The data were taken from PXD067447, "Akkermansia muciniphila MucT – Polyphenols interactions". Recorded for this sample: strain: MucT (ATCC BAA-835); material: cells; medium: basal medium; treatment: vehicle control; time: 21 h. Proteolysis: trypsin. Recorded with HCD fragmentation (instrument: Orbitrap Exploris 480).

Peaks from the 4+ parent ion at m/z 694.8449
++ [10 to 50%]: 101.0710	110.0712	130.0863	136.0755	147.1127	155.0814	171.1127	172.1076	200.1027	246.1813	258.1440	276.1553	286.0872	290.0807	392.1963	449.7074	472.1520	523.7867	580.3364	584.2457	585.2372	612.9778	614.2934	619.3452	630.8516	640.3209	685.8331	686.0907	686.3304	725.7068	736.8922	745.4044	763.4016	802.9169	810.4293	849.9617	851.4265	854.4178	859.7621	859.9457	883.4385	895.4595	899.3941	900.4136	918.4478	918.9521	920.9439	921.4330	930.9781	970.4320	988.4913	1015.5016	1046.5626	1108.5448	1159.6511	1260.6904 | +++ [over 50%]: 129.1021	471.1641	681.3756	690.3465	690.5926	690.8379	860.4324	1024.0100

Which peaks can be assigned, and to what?
147.11: y(1)
276.16: y(2)
619.35: y(5)
1046.56: y(9)
523.79: y(9)(2+)
1159.65: y(10)
1260.69: y(11)
630.85: y(11)(2+)
681.38: y(12)(2+)
745.40: y(13)(2+)
802.92: y(14)(2+)
859.95: y(15)(2+)
895.46: y(16)(2+)
930.98: y(17)(2+)
988.49: y(18)(2+)
1024.01: y(19)(2+)
725.71: y(20)(3+)
763.40: y(21)(3+)
859.76: y(24)(3+)
883.44: y(25)(3+)
200.10: b(2)
129.10: y(1)-H2O
130.09: y(1)-NH3
258.14: y(2)-H2O
736.89: y(13)-NH3(2+)
851.43: y(15)-NH3(2+)
1015.50: y(19)-NH3(2+)
286.09: b(3)-NH3
471.16: b(5)-H2O
472.15: b(5)-NH3
584.25: b(6)-H2O
585.24: b(6)-NH3
392.20: b(8)-H2O(2+)
899.39: b(9)-NH3
449.71: b(9)-H2O(2+)
970.43: b(10)-NH3
101.07: a(1)
172.11: a(2)
690.35: prec-H2O(4+)
690.59: prec-NH3(4+)
290.08: internal-CAD
690.84: prec-NH3(4+) M+1

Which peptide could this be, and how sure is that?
{"QACADLKADAANDQTTLAERAPFVEK": "near certain, 99%"}

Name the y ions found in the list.
y1, y2, y5, y9, y10, y11, y12, y13, y14, y15, y16, y17, y18, y19, y20, y21, y24 and y25.

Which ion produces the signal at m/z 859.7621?
The identity of the m/z 859.7621 peak is y(24)(3+): the last 24 residues (CADLKADAANDQTTLAERAPFVEK), charge 3+.